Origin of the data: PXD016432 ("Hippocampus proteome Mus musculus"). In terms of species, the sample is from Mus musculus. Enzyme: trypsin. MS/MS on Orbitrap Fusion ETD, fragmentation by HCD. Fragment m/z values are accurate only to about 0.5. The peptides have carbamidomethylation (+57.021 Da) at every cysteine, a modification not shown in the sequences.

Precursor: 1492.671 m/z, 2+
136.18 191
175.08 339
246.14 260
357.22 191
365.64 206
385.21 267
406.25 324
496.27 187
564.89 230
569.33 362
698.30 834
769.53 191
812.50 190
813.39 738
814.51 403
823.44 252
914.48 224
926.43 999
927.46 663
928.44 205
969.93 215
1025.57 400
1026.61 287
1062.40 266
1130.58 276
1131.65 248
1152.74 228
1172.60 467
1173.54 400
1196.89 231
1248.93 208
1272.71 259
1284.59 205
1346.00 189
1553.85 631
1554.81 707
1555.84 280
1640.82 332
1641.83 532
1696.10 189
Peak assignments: [(175.08, "y1 +R"), (246.14, "y2 +A"), (406.25, "y3 +C"), (569.33, "y4 +Y"), (698.30, "y5 +E"), (813.39, "y6 +D"), (926.43, "y7 +L"), (1025.57, "y8 +V"), (1172.60, "y9 +F"), (1553.85, "y13"), (1640.82, "y14 +S"), (1152.74, "y19++"), (823.44, "b7-NH3"), (136.18, "Y immonium"), (814.51, "y6 isotope"), (927.46, "y7 isotope"), (1026.61, "y8 isotope"), (1173.54, "y9 isotope"), (1554.81, "y13 isotope")]
Candidate: LNDSYSCLGWFSPGQVFVLDEYCAR selected as M+1 [0.30]; LN[+0.9840]DSYSCLGWFSPGQVFVLDEYCAR [0.20]; LNDSYSCLGWFSPGQ[+0.9840]VFVLDEYCAR [0.20]